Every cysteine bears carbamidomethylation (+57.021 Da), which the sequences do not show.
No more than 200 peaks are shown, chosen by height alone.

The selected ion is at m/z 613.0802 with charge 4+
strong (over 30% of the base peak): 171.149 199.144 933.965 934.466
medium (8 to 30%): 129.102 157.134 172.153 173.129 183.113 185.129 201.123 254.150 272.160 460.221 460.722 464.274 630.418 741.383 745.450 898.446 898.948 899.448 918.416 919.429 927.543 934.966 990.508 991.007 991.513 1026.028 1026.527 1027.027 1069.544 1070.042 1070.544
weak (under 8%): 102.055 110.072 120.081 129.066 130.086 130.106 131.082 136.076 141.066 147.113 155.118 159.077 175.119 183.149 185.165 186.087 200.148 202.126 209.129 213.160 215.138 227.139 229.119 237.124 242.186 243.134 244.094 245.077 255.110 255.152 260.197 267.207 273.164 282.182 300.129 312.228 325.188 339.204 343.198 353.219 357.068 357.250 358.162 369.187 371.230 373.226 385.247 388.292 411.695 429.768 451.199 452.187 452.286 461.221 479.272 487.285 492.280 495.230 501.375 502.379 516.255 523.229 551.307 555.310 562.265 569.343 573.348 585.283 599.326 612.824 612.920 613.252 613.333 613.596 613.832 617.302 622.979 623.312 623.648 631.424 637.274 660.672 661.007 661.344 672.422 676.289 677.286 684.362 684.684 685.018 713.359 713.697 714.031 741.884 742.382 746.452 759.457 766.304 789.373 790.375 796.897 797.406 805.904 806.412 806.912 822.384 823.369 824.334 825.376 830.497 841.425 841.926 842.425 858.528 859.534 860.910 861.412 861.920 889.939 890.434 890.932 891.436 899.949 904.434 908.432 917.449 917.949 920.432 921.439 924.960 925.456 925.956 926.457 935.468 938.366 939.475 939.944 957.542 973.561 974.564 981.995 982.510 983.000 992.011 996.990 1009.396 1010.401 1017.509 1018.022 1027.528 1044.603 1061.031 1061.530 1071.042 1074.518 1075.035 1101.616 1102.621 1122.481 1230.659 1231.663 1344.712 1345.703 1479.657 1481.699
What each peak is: y(1) +K 147.113, y(2) +I 260.197, y(3) +K 388.292, y(4) +L 501.375, y(5) +E 630.418, y(6) +D 745.450, y(6)²⁺ 373.226, y(7) +I 858.528, y(7)²⁺ 429.768, y(8) +D 973.561, y(8)²⁺ 487.285, y(8)³⁺ 325.188, y(9) +A 1044.603, y(10) +G 1101.616, y(10)²⁺ 551.307, y(11) +E 1230.659, y(12) +N 1344.712, y(13)²⁺ +H 741.383, y(14)²⁺ +E 805.904, y(15)²⁺ +A 841.425, y(16)²⁺ +N 898.446, y(17)²⁺ +A 933.965, y(17)³⁺ 622.979, y(18)²⁺ +I 990.508, y(18)³⁺ 660.672, y(19)²⁺ +A 1026.028, y(20)²⁺ +S 1069.544, y(20)³⁺ 713.359, b(2) +VV 199.144, b(3) +L 312.228, y(1)-H2O 129.102, y(1)-NH3 130.086, y(2)-H2O 242.186, y(14)-H2O²⁺ 796.897, y(16)-NH3²⁺ 889.939, y(17)-H2O²⁺ 924.960, y(17)-NH3²⁺ 925.456, y(18)-NH3²⁺ 981.995, y(19)-NH3²⁺ 1017.509, y(20)-NH3²⁺ 1061.031, b(5)-H2O 452.286, a(2) 171.149, int(GA) 129.066, int(SA-CO) 131.082, int(SA-H2O) 141.066, int(AI-CO) 157.134, int(SA) 159.077, int(LS-CO) 173.129, int(LS-H2O) 183.113, int(AI) 185.129, int(VL-CO) 185.165, int(AN) 186.087, int(LS) 201.123, int(VL) 213.160, int(EL-CO) 215.138, int(DI) 229.119, int(EL) 243.134, int(NE) 244.094, int(DE) 245.077, int(LSA-H2O) 254.150, int(LSA) 272.160, int(SAIA) 343.198, int(ELK-H2O) 353.219, int(IDE) 358.162, int(ELK) 371.230, int(LSAI) 385.247, int(NAEH) 452.187, imm E 102.055, imm H 110.072, y(1)-H2O+i 130.106, a(2)+i 172.153, b(2)+i 200.148, int(LS)+i 202.126, int(LSA-H2O)+i 255.152, int(LSA)+i 273.164, y(4)+i 502.379, y(17)³⁺+i 623.312, y(17)³⁺+2i 623.648, y(5)+i 631.424, y(18)³⁺+i 661.007, y(18)³⁺+2i 661.344, y(20)³⁺+i 713.697, y(20)³⁺+2i 714.031, y(13)²⁺+i 741.884, y(13)²⁺+2i 742.382, y(6)+i 746.452, y(14)-H2O²⁺+i 797.406, y(14)²⁺+i 806.412, y(14)²⁺+2i 806.912, y(15)²⁺+i 841.926, y(15)²⁺+2i 842.425, y(7)+i 859.534, y(16)-NH3²⁺+i 890.434, y(16)-NH3²⁺+2i 890.932, y(16)-NH3²⁺+3i 891.436, y(16)²⁺+i 898.948, y(16)²⁺+2i 899.448, y(16)²⁺+3i 899.949, y(17)-NH3²⁺+i 925.956, y(17)-NH3²⁺+2i 926.457, y(17)²⁺+i 934.466, y(17)²⁺+2i 934.966, y(17)²⁺+3i 935.468, y(8)+i 974.564, y(18)²⁺+i 991.007, y(18)²⁺+2i 991.513, y(18)²⁺+3i 992.011, y(19)²⁺+i 1026.527, y(19)²⁺+2i 1027.027, y(19)²⁺+3i 1027.528, y(20)-NH3²⁺+i 1061.530, y(20)²⁺+i 1070.042, y(20)²⁺+2i 1070.544, y(20)²⁺+3i 1071.042, y(10)+i 1102.621, y(11)+i 1231.663
Hits:
1. VVLSAIANAEHNEGADIDELKIK, 99%
Modified residues: none
Calculated mass: 2448.2860 Da
Mass error: +2.3 ppm
Matched intensity: 77%
Bond coverage: 21 of 22
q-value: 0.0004
Protein's organism: Burkholderia thailandensis
Precursor neutral mass: 2448.292 Da

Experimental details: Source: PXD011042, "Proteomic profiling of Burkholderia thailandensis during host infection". Organisms in this study: Homo sapiens and Burkholderia thailandensis. Experimental condition: extract: total lysate (input); fraction: gel band 10. The proteins had been digested by trypsin. Data acquired on Q Exactive.